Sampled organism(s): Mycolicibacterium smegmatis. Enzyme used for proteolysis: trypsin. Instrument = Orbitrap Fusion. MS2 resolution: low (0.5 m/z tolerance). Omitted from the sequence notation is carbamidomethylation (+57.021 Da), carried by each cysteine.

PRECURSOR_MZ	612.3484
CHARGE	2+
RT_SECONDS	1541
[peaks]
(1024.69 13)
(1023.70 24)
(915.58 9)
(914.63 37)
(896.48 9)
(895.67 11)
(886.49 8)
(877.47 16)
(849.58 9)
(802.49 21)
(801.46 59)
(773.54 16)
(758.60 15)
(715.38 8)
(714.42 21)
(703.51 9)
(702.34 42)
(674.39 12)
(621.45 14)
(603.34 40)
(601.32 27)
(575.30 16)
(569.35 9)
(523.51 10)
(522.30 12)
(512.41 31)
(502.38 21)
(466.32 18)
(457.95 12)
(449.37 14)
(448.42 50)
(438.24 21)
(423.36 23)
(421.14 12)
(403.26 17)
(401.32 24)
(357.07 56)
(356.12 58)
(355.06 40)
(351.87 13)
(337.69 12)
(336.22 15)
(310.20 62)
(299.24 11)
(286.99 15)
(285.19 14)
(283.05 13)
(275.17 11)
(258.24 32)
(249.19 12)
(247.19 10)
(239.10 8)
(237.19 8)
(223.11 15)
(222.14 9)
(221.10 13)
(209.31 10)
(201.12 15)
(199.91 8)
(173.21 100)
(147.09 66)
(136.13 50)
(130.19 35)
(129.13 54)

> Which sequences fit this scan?
SIGAHHVVLYK
Reliability: 0.99

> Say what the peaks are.
147.09 → y1
310.20 → y2
423.36 → y3
522.30 → y4
621.45 → y5
758.60 → y6
895.67 → y7
448.42 → y7++
1023.70 → y9
512.41 → y9++
201.12 → b2
258.24 → b3
466.32 → b5
702.34 → b7
351.87 → b7++
801.46 → b8
914.63 → b9
457.95 → b9++
129.13 → y1-H2O
173.21 → a2
674.39 → a7
773.54 → a8
136.13 → immonium Y
703.51 → b7 iso1
802.49 → b8 iso1
915.58 → b9 iso1
1024.69 → y9 iso1

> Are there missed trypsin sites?
Missed cleavages: none.